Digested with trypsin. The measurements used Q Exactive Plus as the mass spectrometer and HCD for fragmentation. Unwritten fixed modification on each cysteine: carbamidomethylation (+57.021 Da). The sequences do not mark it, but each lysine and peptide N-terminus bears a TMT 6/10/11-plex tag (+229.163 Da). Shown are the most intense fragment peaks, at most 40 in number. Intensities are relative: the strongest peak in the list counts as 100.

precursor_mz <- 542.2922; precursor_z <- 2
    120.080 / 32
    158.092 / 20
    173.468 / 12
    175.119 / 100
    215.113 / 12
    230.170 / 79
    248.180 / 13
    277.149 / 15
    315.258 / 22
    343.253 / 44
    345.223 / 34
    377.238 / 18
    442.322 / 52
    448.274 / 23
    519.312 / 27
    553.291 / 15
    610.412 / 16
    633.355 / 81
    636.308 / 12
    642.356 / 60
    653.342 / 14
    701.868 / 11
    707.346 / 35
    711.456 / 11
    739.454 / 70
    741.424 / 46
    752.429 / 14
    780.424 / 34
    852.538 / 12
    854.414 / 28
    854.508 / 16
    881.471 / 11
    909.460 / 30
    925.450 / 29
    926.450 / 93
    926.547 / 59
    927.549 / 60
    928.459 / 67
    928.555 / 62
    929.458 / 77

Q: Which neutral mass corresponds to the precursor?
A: Neutral mass = 2 × (m/z − 1.00728) = 1082.570 Da.

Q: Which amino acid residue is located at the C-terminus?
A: Arginine, written R.

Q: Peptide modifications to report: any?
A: No, none.

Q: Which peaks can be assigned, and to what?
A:
| m/z | ion |
|---|---|
| 175.119 | y1 |
| 636.308 | y5 |
| 707.346 | y6 |
| 377.238 | b1 |
| 448.274 | b2 |
| 519.312 | b3 |
| 633.355 | b4 |
| 780.424 | b5 |
| 909.460 | b6 |
| 158.092 | y1-NH3 |
| 752.429 | a5 |
| 881.471 | a6 |
| 120.080 | immonium F |
| 230.170 | cleaved tag |

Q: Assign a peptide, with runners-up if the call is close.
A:
- FAANFER	very strong
Likely co-fragmented peptide: IVPAEIGR (2+), giving y3 345.223, b2 442.322, b4 610.412, y6 642.356, b5 739.454, y7 741.424, b6 852.538